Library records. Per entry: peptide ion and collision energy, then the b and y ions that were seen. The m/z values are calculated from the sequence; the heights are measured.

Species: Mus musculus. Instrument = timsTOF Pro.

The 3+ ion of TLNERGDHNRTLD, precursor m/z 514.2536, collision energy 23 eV
348.177 289 y3
378.193 276 y6^2+
458.225 172 b4
462.220 493 b8^2+
519.242 339 b9^2+
597.292 203 b10^2+
606.789 362 y10^2+
614.326 140 b5
618.321 719 y5
647.816 294 b11^2+
663.811 999 y11^2+
671.347 267 b6
704.358 185 b12^2+
720.353 755 y12^2+
755.379 221 y6
786.374 95 b7
927.428 90 y8

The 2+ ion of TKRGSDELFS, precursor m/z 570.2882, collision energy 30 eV
366.202 66 y3
386.251 226 b3
443.272 175 b4
495.245 160 y4
530.305 151 b5
645.331 250 b6
774.374 724 b7
887.458 999 b8
910.427 133 y8
1034.526 97 b9

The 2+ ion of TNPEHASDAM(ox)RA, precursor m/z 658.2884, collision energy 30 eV
442.193 731 b4
464.229 790 y4
579.252 716 b5
579.255 895 y5
650.289 537 b6
666.288 403 y6
737.321 999 b7
737.325 850 y7
852.348 552 b8
874.384 179 y8
1100.479 850 y10

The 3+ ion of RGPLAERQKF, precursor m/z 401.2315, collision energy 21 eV
311.183 157 b3
389.714 266 y6^2+
390.727 281 b7^2+
424.267 254 b4
454.757 191 b8^2+
494.782 284 y8^2+
495.304 240 b5
518.804 999 b9^2+
523.293 202 y9^2+
578.341 273 y4
624.346 210 b6
707.383 34 y5
778.421 161 y6
780.448 232 b7
891.505 75 y7

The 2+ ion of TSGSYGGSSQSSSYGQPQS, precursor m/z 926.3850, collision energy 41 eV
331.161 999 y3
459.220 356 y4
610.247 277 b7
679.305 574 y6
697.279 435 b8
766.337 356 y7
912.369 534 b10
999.401 218 b11
1086.433 544 b12

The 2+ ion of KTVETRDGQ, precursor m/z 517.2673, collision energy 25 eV
329.218 401 b3
458.261 229 b4
475.226 250 y4
559.309 312 b5
576.274 416 y5
705.316 833 y6
715.410 203 b6
804.385 999 y7
830.437 395 b7
887.458 68 b8
905.432 853 y8

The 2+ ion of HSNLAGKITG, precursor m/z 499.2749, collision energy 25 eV
339.141 606 b3
452.225 500 b4
475.287 755 y5
523.262 723 b5
546.325 404 y6
580.284 999 b6
659.409 595 y7
708.379 914 b7
773.452 893 y8
821.463 595 b8
860.484 712 y9